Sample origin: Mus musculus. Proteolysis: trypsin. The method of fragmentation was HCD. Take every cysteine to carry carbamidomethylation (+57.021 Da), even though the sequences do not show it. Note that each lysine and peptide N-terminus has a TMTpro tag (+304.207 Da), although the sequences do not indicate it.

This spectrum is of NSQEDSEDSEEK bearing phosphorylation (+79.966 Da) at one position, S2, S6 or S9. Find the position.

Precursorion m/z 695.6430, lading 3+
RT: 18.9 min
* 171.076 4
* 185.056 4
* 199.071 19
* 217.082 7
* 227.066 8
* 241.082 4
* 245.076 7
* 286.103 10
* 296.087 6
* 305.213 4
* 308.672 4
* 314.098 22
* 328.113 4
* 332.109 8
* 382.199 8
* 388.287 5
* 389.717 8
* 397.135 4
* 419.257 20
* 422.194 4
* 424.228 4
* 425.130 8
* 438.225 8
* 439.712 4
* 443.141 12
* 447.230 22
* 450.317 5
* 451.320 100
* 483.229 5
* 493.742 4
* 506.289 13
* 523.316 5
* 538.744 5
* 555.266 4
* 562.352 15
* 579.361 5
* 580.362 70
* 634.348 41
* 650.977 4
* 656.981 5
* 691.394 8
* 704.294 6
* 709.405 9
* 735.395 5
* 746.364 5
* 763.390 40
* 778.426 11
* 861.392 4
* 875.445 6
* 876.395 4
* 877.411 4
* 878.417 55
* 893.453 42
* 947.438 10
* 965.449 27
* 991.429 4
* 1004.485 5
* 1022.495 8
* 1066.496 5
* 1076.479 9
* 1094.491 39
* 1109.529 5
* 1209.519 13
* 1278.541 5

site: S9 | peptide: NSQEDSEDS(+79.97)EEK. Checked against b6+ at 965.449, b7+ at 1094.491 and b8+ at 1209.519: S9 fits, no fit for S6. There is a fit between b3+ at 634.348, b4+ at 763.390 and b5+ at 878.417 and S9, and none between b3+ at 634.348, b4+ at 763.390 and b5+ at 878.417 and S2.

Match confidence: firm, 99%
Fragment annotation: 451.32 y1+ | 580.36 y2+ | 709.41 y3+ | 876.40 y4+ | 991.43 y5+ | 419.26 b1+ | 506.29 b2+ | 634.35 b3+ | 763.39 b4+ | 878.42 b5+ | 965.45 b6+ | 1094.49 b7+ | 1209.52 b8+ | 562.35 y2-H2O+ | 691.39 y3-H2O+ | 778.43 y4-H3PO4+ | 389.72 y4-H3PO4++ | 893.45 y5-H3PO4+ | 447.23 y5-H3PO4++ | 1022.50 y6-H3PO4+ | 1109.53 y7-H3PO4+ | 555.27 y7-H3PO4++ | 746.36 b4-NH3+ | 861.39 b5-NH3+ | 947.44 b6-H2O+ | 1076.48 b7-H2O+ | 1278.54 b9-H3PO4+ | 735.40 a4+ | 1066.50 a7+ | 199.07 int(SE-H2O) | 217.08 int(SE) | 227.07 int(ED-H2O) | 245.08 int(ED) | 314.10 int(EDS-H2O) | 332.11 int(EDS) | 305.21 cleaved tag